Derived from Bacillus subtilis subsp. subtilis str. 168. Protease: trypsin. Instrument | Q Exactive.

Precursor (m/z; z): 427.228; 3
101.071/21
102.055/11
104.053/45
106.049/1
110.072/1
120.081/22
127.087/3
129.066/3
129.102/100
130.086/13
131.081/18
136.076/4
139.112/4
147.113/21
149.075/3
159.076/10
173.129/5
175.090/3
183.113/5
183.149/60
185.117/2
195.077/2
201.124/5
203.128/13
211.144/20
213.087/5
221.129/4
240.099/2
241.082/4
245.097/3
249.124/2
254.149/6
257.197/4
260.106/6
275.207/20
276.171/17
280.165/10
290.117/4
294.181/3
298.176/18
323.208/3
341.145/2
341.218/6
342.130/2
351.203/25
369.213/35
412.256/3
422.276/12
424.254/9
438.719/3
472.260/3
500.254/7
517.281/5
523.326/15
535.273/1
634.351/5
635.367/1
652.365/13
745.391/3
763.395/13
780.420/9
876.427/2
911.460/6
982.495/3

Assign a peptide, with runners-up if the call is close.
PLSAMQETFKK
Confidence: 99%

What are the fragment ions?
101.07: imm. Q
102.06: imm. E
104.05: imm. M
120.08: imm. F
129.10: y1-H2O
130.09: y1-NH3
131.08: internal SA-CO
147.11: y1
159.08: internal SA
173.13: internal LS-CO
183.11: internal LS-H2O
183.15: a2
201.12: internal LS
203.13: y3-NH3²⁺
211.14: b2
221.13: internal TF-CO
249.12: internal TF
257.20: y2-H2O
260.11: internal MQ
275.21: y2
276.17: internal FK
280.17: b3-H2O
290.12: internal SAM
298.18: b3
341.22: a4
351.20: b4-H2O
369.21: b4
422.28: y3
472.26: a5
500.25: b5
523.33: y4
535.27: y9²⁺
634.35: y5-H2O
652.37: y5
763.40: y6-NH3
780.42: y6
911.46: y7
982.50: y8